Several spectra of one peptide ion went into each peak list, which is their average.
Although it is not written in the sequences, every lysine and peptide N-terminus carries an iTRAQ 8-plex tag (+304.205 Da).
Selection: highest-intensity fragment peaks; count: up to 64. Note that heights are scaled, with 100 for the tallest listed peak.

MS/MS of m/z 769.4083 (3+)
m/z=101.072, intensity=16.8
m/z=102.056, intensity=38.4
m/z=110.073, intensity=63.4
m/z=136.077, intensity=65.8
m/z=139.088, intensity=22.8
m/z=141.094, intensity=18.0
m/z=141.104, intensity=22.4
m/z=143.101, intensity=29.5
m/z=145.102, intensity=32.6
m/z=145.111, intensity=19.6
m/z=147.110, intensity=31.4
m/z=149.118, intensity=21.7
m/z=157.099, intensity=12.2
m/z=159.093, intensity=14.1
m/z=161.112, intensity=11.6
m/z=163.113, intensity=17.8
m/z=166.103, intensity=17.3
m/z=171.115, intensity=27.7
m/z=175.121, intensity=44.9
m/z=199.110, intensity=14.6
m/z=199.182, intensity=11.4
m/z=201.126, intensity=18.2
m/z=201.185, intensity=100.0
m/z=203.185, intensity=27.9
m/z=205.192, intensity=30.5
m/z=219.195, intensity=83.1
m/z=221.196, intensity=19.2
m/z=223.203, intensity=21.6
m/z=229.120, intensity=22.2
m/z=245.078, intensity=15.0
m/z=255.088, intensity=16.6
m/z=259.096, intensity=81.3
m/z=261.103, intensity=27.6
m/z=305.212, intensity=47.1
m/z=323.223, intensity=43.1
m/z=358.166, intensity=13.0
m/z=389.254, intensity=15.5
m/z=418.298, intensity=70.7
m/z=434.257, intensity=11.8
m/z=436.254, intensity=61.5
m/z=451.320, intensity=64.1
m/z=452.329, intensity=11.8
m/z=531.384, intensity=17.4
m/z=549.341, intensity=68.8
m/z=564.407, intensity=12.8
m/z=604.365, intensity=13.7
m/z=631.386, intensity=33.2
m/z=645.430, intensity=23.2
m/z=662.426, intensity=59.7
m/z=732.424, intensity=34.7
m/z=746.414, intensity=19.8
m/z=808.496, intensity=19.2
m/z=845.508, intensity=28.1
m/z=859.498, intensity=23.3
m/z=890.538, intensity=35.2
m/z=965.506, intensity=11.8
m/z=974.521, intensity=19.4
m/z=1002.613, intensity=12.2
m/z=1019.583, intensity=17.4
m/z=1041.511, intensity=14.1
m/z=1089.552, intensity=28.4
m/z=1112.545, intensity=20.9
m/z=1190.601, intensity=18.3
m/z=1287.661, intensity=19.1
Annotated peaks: {"b2": 549.341, "b1": 436.254, "b3": 662.426, "whole tag": 305.212, "y1": 175.121, "imm E": 102.056, "b5": 890.538, "y5": 631.386, "y9": 1089.552, "y7": 859.498, "y6": 746.414, "y8": 974.521, "y11": 1287.661, "y10": 1190.601, "b6": 1019.583, "y3": 389.254, "internal-LDE": 358.166}
Best hit: MLLLDEPTN[Deamidated]DLDIETLR
Conf.: near certain, 99%
Molecular formula: C93[13C]7H168N23[15N]O35S
Backbone bonds with an ion: 13 of 16
From protein: Energy-dependent translational throttle protein EttA (ettA, P0A9W3)
Position in protein: 465-481

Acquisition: The sample material stems from Escherichia coli. Fragmentation method: HCD.